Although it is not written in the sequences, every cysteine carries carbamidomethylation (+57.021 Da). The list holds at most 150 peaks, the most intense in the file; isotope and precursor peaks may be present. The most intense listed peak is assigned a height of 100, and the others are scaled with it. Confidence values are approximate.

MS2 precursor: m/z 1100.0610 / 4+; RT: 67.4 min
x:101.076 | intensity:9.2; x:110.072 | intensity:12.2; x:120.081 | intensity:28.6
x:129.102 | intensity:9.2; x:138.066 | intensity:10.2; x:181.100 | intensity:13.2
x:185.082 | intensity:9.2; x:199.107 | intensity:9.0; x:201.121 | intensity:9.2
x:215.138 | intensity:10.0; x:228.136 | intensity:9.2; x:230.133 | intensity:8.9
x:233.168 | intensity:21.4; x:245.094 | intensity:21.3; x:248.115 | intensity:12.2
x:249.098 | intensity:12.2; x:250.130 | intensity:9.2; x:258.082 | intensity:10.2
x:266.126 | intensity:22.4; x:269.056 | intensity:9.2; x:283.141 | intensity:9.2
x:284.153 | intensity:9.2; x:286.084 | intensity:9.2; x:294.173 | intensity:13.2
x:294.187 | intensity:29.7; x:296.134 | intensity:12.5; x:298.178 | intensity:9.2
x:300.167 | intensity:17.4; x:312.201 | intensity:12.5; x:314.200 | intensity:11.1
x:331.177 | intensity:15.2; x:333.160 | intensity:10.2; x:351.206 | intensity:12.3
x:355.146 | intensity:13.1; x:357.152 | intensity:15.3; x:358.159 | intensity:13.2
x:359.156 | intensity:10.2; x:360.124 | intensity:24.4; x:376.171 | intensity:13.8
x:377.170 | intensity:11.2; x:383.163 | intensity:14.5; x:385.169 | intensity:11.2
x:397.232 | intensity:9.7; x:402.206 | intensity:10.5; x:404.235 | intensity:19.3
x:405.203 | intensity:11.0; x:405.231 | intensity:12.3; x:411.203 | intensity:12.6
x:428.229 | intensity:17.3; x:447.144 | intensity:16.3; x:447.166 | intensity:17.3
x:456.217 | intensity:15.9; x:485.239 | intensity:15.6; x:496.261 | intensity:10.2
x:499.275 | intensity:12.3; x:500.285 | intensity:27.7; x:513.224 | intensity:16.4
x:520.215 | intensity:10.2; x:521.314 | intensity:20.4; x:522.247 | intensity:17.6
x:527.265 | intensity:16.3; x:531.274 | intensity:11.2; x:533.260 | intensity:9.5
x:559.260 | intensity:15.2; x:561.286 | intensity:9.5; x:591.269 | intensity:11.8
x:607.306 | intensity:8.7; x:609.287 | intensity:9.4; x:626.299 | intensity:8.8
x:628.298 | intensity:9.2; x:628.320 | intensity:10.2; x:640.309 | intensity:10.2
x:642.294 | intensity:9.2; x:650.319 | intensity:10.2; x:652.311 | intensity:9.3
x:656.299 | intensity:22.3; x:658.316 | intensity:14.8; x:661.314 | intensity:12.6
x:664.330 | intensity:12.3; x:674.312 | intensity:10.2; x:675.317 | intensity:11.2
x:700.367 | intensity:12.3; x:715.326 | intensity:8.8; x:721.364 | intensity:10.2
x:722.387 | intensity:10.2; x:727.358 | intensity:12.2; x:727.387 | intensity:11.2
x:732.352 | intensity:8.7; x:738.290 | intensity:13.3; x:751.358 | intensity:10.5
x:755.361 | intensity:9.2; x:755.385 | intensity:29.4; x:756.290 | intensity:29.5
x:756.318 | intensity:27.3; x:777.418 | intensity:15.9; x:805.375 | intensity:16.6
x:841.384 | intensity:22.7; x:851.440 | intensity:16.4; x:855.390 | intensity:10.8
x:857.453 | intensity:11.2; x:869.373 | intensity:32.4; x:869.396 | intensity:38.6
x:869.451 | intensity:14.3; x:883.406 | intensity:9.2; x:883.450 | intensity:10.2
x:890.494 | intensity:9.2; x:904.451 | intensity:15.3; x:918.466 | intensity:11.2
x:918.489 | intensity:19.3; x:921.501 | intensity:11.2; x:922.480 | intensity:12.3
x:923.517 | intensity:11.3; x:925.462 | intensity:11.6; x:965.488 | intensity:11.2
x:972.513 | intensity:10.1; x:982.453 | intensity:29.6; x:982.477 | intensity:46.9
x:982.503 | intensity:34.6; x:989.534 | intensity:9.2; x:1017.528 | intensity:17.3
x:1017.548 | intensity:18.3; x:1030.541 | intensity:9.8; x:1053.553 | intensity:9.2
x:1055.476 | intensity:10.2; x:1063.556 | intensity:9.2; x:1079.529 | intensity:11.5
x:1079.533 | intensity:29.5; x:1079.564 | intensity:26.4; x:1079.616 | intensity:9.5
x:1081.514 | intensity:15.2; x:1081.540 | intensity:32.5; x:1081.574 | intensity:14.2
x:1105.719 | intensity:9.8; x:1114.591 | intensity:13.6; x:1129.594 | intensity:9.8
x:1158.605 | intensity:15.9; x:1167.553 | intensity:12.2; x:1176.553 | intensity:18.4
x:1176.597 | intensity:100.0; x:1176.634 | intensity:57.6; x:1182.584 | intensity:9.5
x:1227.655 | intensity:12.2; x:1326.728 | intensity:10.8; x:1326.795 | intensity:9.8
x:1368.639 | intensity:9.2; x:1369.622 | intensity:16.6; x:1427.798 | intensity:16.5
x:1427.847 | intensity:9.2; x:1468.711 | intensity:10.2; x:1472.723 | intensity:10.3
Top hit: HQQQSM(+15.99)LLVPM(+15.99)DSPGITVIRPLSVFGLEDPPGGFAEVQFK (prob. 0.90)
PTMs: oxidation on M6 and oxidation on M11; Elemental formula: C198H310N50O59S2; Intensity explained: 34%; Source protein: Acyl-Coenzyme A dehydrogenase family, member 12 (Acad12, D3Z7X0); Position in protein: 342-381; Organism: Mus musculus; Order not shown by the fragments: H1-Q2, P10-G15, I16-R20, P21-D29, G33-E36, V37-Q38, F39-K40
Peaks accounted for:
110.072 → imm H
120.081 → imm F
129.102 → y1-H2O
248.115 → b2-H2O
249.098 → b2-NH3
266.126 → b2
294.187 → y2
296.134 → b5-H2O(2+)
298.178 → internal-PLS
358.159 → internal-LED
360.124 → internal-PM(+15.99)D
376.171 → b3-H2O
521.314 → y4
522.247 → b4
527.265 → internal-PPGGFA
531.274 → y10-H2O(2+)
591.269 → b5-H2O
609.287 → b5
738.290 → b6-H2O
755.361 → b13-H2O(2+)
755.385 → b20(3+)
756.318 → b6
841.384 → b15(2+)
851.440 → y7-NH3
869.396 → b7
918.489 → b8-CH4SO
925.462 → y8
965.488 → y9-NH3
982.477 → b8
982.503 → y9
1017.548 → b9-CH4SO
1053.553 → a9
1063.556 → b9-H2O
1079.564 → y10
1081.540 → b9
1158.605 → y11-H2O
1176.597 → y11

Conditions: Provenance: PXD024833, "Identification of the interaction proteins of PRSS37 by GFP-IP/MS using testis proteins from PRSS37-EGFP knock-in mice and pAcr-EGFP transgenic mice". The sample derives from Mus musculus. Recorded for this sample: material: testis; genotype: pAcr-EGFP transgenic; extract: anti-GFP immunoprecipitation. The digesting enzyme was trypsin. Acquisition instrument: TripleTOF 5600.